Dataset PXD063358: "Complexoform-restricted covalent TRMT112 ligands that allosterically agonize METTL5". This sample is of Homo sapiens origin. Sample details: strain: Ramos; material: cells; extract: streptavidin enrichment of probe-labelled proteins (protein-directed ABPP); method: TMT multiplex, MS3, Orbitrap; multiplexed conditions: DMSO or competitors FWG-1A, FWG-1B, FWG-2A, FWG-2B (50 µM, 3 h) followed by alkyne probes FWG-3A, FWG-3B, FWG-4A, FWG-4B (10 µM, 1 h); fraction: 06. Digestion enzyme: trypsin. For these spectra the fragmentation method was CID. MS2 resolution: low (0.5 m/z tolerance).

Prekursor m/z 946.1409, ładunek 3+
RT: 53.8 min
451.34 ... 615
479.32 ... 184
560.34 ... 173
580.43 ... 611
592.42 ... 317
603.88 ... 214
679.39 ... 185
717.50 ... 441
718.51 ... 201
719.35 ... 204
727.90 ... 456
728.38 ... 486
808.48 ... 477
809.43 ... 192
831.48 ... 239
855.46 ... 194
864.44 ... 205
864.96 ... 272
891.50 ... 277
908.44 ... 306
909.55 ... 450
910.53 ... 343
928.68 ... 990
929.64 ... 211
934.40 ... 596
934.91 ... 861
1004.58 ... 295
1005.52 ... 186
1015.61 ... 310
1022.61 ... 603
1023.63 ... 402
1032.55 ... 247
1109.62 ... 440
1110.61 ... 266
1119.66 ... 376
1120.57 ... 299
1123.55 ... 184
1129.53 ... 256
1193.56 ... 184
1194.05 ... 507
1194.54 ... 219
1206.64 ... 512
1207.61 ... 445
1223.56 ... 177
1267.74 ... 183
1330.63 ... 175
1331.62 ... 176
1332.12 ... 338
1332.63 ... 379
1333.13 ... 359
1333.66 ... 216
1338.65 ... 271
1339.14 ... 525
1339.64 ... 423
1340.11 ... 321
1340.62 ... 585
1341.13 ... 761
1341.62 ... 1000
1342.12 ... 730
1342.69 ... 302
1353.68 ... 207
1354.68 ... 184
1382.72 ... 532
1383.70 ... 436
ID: (+304.21)-SSISETLSGTDTFSSSNNHEK(+304.21) (high)
Elemental formula: C106[13C]14H192N28[15N]4O46; Precursor error: -0.4 ppm; Cleavages seen: 18 of 20; Source protein: Cell division cycle-associated protein 2 (CDCA2, Q69YH5); Location: 474-494; Species: Homo sapiens; Neutral mass: 2835.401 Da; Residues the ladder does not order: G9-T10, S16-N17
Peak annotations: [(451.34, "y1"), (580.43, "y2"), (1022.61, "b7"), (1382.72, "b11"), (1206.64, "y8"), (1194.05, "b20(2+)"), (808.48, "b5"), (727.90, "y10(2+)"), (909.55, "b6"), (1207.61, "y8 13C"), (717.50, "y3"), (1109.62, "b8"), (1383.70, "b11 13C"), (1023.63, "b7 13C"), (1119.66, "y7"), (592.42, "b3"), (1120.57, "y7 13C"), (1004.58, "b7-H2O"), (891.50, "b6-H2O"), (1110.61, "b8 13C"), (1032.55, "y6"), (831.48, "y4"), (603.88, "y8(2+)"), (1353.68, "y9"), (864.44, "y13(2+)"), (718.51, "y3 13C"), (855.46, "y13-H2O(2+)"), (809.43, "b5 13C"), (1005.52, "b7-H2O 13C"), (679.39, "b4"), (1354.68, "y9 13C"), (479.32, "b2"), (1267.74, "b10"), (1223.56, "y20(2+)"), (560.34, "y7(2+)")]